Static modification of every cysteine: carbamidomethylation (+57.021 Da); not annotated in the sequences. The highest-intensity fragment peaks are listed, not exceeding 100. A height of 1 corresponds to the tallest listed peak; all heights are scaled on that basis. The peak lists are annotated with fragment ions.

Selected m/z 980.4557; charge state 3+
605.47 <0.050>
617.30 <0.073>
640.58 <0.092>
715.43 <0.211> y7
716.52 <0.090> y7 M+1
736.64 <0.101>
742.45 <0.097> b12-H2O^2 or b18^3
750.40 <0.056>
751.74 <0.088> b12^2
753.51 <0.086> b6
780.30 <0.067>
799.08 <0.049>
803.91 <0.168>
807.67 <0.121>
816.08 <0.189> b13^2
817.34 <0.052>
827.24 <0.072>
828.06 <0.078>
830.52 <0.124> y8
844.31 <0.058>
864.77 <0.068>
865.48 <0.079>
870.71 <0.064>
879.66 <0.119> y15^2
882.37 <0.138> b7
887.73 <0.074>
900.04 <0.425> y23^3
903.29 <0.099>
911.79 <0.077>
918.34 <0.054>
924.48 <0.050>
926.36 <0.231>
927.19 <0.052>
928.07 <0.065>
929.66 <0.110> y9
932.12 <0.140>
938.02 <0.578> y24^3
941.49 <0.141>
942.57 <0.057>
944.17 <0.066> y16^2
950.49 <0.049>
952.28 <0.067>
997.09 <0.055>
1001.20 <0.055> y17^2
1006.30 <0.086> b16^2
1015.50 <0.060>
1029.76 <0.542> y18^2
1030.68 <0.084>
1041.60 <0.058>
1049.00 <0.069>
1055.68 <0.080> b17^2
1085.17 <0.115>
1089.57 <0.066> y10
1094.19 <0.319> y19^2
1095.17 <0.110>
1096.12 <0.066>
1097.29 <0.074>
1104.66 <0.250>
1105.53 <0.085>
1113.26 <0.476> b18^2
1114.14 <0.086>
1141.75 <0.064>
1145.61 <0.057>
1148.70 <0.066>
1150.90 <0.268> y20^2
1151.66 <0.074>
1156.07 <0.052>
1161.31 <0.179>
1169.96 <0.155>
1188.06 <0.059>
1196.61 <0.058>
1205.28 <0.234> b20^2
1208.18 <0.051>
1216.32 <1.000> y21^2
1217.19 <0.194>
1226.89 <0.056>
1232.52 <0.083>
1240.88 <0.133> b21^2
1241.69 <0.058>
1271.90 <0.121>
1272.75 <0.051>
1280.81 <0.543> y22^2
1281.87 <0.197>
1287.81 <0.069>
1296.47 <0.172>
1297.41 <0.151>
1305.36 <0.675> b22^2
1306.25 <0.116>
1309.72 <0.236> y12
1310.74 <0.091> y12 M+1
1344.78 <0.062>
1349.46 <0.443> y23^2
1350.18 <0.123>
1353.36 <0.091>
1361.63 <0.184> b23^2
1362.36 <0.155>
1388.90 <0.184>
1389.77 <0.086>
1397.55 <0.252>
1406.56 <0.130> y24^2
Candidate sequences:
1. KNHEMLEGNERYEGYCVDLAAEIAK (99%)
Formula: C125H195N35O43S2; Theoretical neutral mass: 2938.3589 Da; Matched intensity: 55%; Cleavages seen: 20 of 24; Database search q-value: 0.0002; Precursor neutral mass: 2938.345 Da

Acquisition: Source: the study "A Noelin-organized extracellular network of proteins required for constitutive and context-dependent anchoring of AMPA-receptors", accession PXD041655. Species in the dataset: Mus musculus and Rattus norvegicus. The sample: method: Orbitrap Elite, nanoLC-MS/MS, CID top-10, positive; genotype: wild type; treatment: affinity purification with anti-GluA1-4 antibody mix. Digestion: trypsin. Precursor fragmentation: CID. MS2 resolution: low (0.5 m/z tolerance).